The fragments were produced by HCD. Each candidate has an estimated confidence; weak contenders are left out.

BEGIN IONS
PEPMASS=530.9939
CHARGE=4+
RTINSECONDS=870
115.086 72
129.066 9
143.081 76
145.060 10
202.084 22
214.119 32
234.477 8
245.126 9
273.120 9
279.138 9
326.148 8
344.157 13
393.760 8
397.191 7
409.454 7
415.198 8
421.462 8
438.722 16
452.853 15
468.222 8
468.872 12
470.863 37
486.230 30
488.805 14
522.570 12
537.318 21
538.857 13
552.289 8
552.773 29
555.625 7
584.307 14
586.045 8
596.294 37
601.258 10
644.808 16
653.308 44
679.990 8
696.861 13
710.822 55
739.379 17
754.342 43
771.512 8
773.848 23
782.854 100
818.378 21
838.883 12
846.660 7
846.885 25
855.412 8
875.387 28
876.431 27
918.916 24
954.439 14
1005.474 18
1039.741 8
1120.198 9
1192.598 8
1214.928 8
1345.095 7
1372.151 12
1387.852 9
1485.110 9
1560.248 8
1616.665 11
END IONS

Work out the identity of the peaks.
537.32 [y4], 739.38 [y6], 876.43 [y7], 438.72 [y7++], 1005.47 [y8], 552.77 [y9++], 596.29 [y10++], 653.31 [y11++], 710.82 [y12++], 754.34 [y13++], 782.85 [y14++], 818.38 [y15++], 846.89 [y16++], 875.39 [y17++], 918.92 [y18++], 954.44 [y19++], 143.08 [b2], 214.12 [b3], 486.23 [b7], 644.81 [y11-NH3++], 773.85 [y14-H2O++], 468.22 [b7-H2O], 115.09 [a2], 129.07 [int GA], 145.06 [int SG], 202.08 [int NS], 273.12 [int ASGG]

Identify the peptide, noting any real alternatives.
AAAASGGAGSDNSVEHSDYRAK (prob. 0.99)